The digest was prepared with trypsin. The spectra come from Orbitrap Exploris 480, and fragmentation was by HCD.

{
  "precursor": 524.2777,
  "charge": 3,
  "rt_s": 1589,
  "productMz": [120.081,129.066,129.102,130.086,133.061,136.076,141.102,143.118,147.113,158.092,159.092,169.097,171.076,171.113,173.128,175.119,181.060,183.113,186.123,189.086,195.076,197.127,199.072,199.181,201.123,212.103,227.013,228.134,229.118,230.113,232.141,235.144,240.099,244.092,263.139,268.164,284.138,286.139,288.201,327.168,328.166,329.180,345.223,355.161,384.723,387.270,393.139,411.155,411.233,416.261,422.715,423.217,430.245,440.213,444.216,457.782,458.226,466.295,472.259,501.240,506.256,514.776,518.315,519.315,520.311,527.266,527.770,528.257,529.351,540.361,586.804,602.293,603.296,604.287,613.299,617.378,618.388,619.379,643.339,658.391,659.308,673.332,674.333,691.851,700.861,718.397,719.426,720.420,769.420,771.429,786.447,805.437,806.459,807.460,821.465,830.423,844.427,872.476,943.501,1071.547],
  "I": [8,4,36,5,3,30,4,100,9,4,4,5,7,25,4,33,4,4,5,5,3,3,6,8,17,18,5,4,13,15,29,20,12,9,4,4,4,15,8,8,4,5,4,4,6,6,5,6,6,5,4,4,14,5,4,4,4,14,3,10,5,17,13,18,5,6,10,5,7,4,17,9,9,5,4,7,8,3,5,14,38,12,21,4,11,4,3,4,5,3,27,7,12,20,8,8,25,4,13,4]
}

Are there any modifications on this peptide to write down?
Yes, it carries carbamidomethylation on K8.

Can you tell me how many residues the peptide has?
15 residues in total.

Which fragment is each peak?
175.119 is y1; 232.141 is y2; 444.216 is y4; 501.240 is y5; 602.293 is y6; 659.308 is y7; 844.427 is y8; 422.715 is y8++; 943.501 is y9; 472.259 is y9++; 1071.547 is y10; 586.804 is y11++; 643.339 is y12++; 700.861 is y13++; 171.113 is b2; 286.139 is b3; 158.092 is y1-NH3; 527.266 is y10-H2O++; 527.770 is y10-NH3++; 691.851 is y13-H2O++; 143.118 is a2; 329.180 is int TQV; 458.226 is int DLTQ; 423.217 is y8++ isotope

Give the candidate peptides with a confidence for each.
{"GIDLTQVK[+57.0215]GTGPDGR": 0.90}